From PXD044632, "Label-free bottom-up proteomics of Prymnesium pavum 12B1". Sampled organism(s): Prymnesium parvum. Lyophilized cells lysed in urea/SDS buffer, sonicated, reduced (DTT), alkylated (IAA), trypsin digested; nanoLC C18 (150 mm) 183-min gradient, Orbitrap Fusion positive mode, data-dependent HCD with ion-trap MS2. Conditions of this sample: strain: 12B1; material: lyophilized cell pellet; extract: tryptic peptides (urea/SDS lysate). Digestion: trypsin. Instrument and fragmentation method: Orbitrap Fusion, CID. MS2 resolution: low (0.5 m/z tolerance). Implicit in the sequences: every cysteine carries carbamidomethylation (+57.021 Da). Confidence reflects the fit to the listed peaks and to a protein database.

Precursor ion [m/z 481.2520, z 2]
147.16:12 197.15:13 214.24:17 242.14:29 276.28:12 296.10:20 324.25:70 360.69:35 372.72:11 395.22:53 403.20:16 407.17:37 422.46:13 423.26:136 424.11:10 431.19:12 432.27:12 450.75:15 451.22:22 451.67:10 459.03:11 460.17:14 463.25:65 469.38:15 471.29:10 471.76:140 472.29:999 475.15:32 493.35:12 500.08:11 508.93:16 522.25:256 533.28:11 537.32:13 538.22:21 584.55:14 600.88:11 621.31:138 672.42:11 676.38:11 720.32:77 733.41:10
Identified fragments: 407.17 is y3 +MEK, 522.25 is y4 +D, 621.31 is y5 +V, 720.32 is y6 +V, 360.69 is y6++, 242.14 is b2 +QL, 324.25 is b3-NH3, 423.26 is b4-NH3, 538.22 is b5-NH3, 472.29 is p-H2O++, 424.11 is b4-NH3 13C
Candidate: QLVVDMEK
Match probability: 99%
Other contenders: none close
PTMs: none | Formula: C41H72N10O14S | Calculated monoisotopic mass: 960.4950 Da | Precursor mass error: -5.8 ppm | Order taken from the database: Q1-L2, M6-K8